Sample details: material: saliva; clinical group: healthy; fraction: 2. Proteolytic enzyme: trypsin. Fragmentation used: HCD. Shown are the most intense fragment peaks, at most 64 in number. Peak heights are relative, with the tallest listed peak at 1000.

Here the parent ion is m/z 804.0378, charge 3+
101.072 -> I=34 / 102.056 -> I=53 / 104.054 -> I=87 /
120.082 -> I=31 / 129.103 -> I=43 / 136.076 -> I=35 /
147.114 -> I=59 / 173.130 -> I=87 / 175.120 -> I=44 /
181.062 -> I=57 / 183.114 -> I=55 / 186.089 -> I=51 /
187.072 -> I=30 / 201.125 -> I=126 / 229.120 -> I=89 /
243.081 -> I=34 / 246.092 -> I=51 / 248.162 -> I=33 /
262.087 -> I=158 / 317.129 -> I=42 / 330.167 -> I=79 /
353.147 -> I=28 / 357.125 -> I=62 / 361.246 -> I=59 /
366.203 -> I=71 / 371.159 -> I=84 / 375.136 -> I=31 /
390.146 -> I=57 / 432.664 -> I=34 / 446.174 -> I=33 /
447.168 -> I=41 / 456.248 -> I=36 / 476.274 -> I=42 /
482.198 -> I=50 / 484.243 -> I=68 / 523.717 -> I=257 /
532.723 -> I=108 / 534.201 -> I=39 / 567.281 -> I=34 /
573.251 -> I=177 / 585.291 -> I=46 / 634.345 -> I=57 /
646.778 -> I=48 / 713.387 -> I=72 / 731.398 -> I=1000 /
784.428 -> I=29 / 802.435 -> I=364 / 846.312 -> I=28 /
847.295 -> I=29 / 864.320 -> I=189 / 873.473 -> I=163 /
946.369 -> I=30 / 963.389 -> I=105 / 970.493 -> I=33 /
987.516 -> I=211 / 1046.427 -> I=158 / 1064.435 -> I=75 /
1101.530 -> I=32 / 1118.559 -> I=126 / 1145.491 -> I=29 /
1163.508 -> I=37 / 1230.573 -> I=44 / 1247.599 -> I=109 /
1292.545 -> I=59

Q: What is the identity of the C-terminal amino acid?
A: Lysine, written K.

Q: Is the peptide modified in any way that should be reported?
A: Yes. Mods: oxidation on M2.

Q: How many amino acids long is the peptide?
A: Residues: 24.

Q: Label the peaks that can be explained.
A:
- imm. Q, 101.072
- imm. E, 102.056
- imm. M, 104.054
- y1-H2O, 129.103
- y1, 147.114
- internal VT-CO, 173.130
- internal VT-H2O, 183.114
- internal QG, 186.089
- internal GE, 187.072
- internal VT, 201.125
- internal EV, 229.120
- internal MN, 246.092
- y2, 248.162
- b2, 262.087
- internal MNA, 317.129
- internal EVT, 330.167
- internal EMN-H2O, 357.125
- y3, 361.246
- y7²⁺, 366.203
- internal PGTD, 371.159
- internal EMN, 375.136
- b3, 390.146
- internal EMNA, 446.174
- b4, 447.168
- y4, 476.274
- internal PGTDL, 484.243
- b5, 534.201
- internal PGTDLT, 585.291
- y6, 634.345
- y7-H2O, 713.387
- y7, 731.398
- y8-H2O, 784.428
- y8, 802.435
- b9-H2O, 846.312
- b9-NH3, 847.295
- b9, 864.320
- y9, 873.473
- b10-NH3, 946.369
- b10, 963.389
- y10-NH3, 970.493
- y10, 987.516
- b11-H2O, 1046.427
- b11, 1064.435
- y11-NH3, 1101.530
- y11, 1118.559
- b12-H2O, 1145.491
- b12, 1163.508
- y12-NH3, 1230.573
- y12, 1247.599
- b13, 1292.545

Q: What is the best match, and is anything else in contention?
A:
1) NM[Oxidation]QGSSGGEVTVEMNAAPGTDLTK	99%

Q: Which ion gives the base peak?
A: Ion: y7. m/z: 731.398. Corresponds to the last 7 residues (PGTDLTK), charge 1+.

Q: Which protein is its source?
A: Keratin, type I cytoskeletal 24 (KRT24, Q2M2I5), residues 289 to 312.

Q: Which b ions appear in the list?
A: b2, b3, b4, b5, b9, b10, b11, b12 and b13.